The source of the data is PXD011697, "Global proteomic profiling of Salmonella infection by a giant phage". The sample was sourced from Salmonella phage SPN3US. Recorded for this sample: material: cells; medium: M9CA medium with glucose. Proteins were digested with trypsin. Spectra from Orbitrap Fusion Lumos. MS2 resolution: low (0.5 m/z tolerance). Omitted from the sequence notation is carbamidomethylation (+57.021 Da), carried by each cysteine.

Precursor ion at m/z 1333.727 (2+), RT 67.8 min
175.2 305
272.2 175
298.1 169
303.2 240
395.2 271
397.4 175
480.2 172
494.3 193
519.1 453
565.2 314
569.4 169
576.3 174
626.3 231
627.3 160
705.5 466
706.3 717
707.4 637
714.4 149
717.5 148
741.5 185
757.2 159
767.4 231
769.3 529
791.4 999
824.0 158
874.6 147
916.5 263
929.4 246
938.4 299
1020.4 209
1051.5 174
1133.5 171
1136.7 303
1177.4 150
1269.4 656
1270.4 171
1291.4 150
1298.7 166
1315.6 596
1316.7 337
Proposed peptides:
1) RVIAETVPSQTTLHLTQPEAVTFK - 0.90
Modifications: none | Bond coverage: 9 of 23 | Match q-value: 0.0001 | Measured neutral mass: 2665.439 Da | Order not shown by the fragments: R1-E5, T6-V7, P8-H14, P18-E19, T22-K24
Labelled peaks:
y3	395.2
y4	494.3
y5	565.2
y7	791.4
y9	1020.4
y10	1133.5
b5	569.4
b7	769.3
b14++	767.4
b15++	824.0
b16++	874.6
b19++	1051.5
b21++	1136.7
a7	741.5